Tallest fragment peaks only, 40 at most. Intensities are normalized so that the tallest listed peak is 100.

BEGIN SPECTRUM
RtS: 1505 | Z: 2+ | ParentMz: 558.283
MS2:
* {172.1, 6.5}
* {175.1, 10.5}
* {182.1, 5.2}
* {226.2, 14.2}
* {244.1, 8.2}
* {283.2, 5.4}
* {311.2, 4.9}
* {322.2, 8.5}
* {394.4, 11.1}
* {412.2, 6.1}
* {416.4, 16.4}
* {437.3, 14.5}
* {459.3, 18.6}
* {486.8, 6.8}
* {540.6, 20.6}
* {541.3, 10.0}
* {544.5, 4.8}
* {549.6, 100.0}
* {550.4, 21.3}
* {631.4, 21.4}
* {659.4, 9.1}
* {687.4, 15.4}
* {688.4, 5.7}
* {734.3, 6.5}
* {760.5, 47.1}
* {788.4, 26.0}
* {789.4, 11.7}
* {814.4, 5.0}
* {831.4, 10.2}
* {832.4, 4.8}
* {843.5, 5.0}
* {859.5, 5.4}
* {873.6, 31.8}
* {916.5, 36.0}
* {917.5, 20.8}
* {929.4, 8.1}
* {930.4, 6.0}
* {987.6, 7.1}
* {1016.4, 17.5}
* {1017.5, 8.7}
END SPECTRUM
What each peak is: 172.1 = a2, 175.1 = y1, 182.1 = b2-H2O, 311.2 = b4-NH3, 322.2 = y2, 412.2 = b5-NH3, 459.3 = y3, 541.3 = b6-NH3 or y4-NH3, 549.6 = precursor-H2O++, 687.4 = y5, 688.4 = y5 isotope, 788.4 = y6, 789.4 = y6 isotope, 859.5 = y7, 916.5 = y8, 917.5 = y8 isotope, 987.6 = y9
Sequence: QAGATEVHFR
Assignment confidence: confident, 99%
Mods: none; Molecular formula: C48H74N16O15; Intensity explained: 49%; Observed mass: 1114.551 Da

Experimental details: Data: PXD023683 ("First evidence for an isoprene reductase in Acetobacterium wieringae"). Recorded for this sample: organism: enrichment culture (Acetobacterium wieringae and Comamonas sp.); material: cells; medium: H2/bicarbonate minimal medium; treatment: no isoprene; time: 10 days. Digestion was done with trypsin. These are HCD spectra acquired on Orbitrap Fusion Lumos. Low-resolution MS/MS; allow 0.5 m/z on fragment masses.